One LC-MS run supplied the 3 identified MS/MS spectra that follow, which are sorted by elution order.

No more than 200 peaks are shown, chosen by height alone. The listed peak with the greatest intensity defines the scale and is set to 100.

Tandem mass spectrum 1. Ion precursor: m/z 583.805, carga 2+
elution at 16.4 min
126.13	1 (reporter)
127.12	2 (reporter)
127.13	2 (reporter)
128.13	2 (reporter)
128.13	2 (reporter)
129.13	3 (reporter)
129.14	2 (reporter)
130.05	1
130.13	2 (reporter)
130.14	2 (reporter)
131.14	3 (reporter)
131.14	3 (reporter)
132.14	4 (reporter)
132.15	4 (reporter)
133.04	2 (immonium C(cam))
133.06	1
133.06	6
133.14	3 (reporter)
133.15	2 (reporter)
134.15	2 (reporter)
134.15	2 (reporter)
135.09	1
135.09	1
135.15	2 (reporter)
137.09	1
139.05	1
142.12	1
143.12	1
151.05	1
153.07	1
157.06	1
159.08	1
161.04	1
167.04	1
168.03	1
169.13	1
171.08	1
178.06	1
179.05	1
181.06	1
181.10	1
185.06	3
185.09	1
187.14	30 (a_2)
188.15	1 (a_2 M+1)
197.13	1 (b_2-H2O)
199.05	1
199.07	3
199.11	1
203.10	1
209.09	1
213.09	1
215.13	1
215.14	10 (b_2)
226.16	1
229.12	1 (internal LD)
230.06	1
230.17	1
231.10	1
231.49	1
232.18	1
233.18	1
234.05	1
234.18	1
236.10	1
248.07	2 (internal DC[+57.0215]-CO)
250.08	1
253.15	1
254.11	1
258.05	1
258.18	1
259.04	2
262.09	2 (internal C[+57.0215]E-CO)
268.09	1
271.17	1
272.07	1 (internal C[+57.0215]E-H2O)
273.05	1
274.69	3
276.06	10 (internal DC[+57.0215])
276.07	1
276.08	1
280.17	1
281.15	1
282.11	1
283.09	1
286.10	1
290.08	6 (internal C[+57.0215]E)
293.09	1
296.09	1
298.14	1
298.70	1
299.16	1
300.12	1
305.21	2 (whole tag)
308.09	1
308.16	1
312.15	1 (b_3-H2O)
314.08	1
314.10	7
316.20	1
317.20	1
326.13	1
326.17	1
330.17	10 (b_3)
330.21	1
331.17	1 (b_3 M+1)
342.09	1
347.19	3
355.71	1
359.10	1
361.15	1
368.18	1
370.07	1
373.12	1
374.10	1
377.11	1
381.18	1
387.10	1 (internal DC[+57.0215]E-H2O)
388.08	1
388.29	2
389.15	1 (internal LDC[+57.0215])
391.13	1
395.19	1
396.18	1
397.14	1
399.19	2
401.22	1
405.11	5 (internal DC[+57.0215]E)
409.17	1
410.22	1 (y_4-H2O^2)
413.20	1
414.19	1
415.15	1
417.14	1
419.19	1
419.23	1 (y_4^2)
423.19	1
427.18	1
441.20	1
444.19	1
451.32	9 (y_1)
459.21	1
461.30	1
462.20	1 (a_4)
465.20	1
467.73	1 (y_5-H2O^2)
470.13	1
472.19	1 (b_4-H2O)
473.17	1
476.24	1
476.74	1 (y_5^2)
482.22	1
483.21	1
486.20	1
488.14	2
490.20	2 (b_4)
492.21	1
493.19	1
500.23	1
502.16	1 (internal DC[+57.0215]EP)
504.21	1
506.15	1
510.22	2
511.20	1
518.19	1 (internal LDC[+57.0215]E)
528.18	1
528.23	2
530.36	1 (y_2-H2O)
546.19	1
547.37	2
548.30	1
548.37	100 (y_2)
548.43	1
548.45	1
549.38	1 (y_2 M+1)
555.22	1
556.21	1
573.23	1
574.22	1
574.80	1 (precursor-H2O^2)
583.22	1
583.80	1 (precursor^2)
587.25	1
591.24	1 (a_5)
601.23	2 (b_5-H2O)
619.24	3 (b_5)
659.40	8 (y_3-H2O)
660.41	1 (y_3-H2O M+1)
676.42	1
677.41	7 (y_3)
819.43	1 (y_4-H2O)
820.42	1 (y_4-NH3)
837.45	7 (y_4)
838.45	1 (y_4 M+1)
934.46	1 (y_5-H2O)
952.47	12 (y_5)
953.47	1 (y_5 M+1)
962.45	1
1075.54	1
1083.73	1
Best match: TLDC[+57.0215]EPK[+304.2071], probability 0.99
Measured neutral mass: 1165.595 Da

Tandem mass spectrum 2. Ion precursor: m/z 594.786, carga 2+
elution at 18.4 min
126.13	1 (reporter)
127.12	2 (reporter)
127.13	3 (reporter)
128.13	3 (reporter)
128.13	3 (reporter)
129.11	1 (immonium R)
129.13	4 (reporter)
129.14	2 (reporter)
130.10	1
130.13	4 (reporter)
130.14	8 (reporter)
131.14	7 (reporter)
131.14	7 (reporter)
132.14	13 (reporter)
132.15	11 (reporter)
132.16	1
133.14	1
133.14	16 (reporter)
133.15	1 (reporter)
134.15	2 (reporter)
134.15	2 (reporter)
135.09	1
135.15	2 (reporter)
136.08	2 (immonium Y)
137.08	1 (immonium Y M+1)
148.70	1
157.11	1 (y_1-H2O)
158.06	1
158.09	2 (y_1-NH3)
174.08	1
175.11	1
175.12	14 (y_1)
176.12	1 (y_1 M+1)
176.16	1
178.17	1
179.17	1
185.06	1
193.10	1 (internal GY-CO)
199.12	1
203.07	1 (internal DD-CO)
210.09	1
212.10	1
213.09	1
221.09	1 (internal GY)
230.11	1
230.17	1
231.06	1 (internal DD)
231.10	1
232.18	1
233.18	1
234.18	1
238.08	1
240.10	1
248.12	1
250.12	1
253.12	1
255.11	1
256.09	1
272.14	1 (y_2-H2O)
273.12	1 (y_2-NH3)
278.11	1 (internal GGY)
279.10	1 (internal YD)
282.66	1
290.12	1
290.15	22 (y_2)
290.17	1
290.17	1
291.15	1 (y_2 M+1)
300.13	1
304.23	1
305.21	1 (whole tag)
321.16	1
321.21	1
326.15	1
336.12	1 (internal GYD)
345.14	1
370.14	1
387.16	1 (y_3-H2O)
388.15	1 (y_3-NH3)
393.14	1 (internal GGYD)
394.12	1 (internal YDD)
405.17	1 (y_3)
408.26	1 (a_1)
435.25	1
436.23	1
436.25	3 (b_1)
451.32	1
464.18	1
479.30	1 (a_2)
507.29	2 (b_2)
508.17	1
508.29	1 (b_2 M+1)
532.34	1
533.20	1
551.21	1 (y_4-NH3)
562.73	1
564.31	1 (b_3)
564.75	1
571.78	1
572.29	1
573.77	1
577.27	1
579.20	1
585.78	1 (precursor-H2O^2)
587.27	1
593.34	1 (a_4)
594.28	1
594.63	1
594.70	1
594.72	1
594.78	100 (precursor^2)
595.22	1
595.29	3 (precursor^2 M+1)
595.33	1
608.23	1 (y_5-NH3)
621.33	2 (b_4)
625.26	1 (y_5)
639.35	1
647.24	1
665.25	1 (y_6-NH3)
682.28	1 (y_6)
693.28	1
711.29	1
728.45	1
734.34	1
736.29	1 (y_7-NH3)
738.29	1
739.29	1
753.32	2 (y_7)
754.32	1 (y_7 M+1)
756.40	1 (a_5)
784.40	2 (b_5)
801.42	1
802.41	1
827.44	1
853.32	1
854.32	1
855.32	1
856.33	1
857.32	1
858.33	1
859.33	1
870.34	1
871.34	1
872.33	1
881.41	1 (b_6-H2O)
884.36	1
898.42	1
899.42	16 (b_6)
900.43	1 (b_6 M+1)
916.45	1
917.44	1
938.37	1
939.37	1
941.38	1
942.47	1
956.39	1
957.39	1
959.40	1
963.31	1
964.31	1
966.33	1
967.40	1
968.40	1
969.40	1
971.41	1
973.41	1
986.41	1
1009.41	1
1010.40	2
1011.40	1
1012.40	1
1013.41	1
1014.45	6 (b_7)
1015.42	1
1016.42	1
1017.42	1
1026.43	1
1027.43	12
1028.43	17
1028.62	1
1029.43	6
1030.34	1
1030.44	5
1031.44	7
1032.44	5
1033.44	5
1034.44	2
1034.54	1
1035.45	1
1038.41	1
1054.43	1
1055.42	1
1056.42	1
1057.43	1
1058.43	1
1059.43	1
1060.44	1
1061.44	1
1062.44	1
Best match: [+304.2071]-MAGGYDDR, probability 0.99
Measured neutral mass: 1187.557 Da
Cleavage: one end was not made by the enzyme

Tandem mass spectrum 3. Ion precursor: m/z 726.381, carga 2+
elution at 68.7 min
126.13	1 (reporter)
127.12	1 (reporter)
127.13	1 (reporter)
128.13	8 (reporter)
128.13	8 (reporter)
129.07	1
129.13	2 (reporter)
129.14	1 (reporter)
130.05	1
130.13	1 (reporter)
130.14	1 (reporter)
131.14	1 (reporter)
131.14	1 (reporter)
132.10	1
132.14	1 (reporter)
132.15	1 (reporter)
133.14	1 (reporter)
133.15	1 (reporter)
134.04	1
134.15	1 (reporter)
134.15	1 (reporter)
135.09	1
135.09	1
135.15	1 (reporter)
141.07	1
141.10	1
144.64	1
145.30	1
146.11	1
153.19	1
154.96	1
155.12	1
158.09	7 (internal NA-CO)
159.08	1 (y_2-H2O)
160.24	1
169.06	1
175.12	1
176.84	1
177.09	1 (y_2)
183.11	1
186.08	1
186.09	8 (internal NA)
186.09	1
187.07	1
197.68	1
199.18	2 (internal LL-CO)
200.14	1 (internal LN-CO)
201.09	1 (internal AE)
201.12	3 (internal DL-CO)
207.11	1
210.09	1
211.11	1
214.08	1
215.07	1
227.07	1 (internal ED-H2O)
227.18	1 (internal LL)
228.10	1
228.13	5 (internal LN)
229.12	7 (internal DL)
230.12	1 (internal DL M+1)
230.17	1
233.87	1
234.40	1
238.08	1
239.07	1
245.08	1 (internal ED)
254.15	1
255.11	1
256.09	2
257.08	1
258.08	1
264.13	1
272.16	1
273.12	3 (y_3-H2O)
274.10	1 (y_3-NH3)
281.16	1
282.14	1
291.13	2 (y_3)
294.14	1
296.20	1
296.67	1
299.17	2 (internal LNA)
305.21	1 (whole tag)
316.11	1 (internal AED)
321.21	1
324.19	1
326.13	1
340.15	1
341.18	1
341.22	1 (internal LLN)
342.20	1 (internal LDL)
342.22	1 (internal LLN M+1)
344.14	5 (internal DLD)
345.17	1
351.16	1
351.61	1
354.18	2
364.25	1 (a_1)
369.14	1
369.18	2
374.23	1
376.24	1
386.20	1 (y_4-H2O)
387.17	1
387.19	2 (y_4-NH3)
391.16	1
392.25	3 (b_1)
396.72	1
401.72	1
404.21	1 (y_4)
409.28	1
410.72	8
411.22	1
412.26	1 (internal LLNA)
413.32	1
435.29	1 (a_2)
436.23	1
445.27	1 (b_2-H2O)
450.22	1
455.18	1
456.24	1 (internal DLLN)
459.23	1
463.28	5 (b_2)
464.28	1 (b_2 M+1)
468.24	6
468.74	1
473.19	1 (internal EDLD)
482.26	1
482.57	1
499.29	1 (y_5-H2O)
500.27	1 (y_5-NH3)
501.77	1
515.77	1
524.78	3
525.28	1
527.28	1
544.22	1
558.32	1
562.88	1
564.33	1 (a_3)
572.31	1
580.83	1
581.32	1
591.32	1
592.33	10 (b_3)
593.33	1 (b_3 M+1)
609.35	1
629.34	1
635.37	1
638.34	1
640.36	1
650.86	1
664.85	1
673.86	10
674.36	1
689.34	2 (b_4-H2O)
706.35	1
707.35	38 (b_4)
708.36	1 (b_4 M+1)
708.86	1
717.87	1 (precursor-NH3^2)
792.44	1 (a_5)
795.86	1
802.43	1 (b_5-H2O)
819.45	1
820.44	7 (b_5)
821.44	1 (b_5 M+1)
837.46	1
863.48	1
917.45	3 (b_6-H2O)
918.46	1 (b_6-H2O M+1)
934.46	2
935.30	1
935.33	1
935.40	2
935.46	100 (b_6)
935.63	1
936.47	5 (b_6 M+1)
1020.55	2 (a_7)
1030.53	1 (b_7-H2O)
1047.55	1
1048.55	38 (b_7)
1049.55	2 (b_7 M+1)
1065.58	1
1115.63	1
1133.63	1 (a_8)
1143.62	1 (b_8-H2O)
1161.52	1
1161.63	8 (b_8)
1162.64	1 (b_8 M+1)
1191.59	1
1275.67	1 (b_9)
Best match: [+304.2071]-SAEDLDLLNAS, probability 0.99
Measured neutral mass: 1450.747 Da
Cleavage: one end was not made by the enzyme

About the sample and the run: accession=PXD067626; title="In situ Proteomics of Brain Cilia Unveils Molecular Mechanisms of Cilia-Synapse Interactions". Species sampled: Mus musculus. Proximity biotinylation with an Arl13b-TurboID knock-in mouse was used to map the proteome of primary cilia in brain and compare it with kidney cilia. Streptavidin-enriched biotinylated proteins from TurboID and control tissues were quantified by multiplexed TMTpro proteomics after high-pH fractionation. Digest: trypsin. The fragmentation method was HCD.